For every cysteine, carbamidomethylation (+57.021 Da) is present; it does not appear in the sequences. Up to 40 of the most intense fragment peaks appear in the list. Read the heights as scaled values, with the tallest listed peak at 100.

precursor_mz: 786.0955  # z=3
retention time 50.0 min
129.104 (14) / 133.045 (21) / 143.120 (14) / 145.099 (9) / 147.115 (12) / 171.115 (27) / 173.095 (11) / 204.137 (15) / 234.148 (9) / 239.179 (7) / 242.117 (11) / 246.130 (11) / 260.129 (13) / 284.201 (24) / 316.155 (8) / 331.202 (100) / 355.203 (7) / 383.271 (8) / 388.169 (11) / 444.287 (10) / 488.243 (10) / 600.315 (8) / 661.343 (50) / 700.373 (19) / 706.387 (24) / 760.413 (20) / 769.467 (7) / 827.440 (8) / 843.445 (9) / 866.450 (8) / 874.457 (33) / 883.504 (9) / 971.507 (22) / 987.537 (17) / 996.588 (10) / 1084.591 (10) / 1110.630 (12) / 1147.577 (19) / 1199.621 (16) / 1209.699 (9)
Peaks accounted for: 147.115 (y1) | 234.148 (y2) | 331.202 (y3) | 444.287 (y4) | 661.343 (y6) | 760.413 (y7) | 874.457 (y8) | 987.537 (y9) | 1147.577 (y10) | 171.115 (b2) | 284.201 (b3) | 383.271 (b4) | 883.504 (b8) | 996.588 (b9) | 1110.630 (b11) | 1209.699 (b12) | 129.104 (y1-18) | 143.120 (a2) | 388.169 (internal-CLN) | 133.045 (Imm-C(cam))
Interpretation: VAIVEKENIGGVCLNVGCIPSK
Assignment confidence: 99%
Theoretical neutral mass: 2355.2290 Da | Mass error: +15.1 ppm | Matched intensity: 65% | Bonds covered: 15 of 21 | Species: Carnobacterium divergens | Measured neutral mass: 2355.265 Da

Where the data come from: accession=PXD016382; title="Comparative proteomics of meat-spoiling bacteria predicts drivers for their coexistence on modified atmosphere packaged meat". Sample conditions: material: bacterial cells; medium: meat simulation medium; time: exponential growth phase. The proteins underwent trypsin digestion. Mass spectrometer Q Exactive HF-X, fragmentation HCD.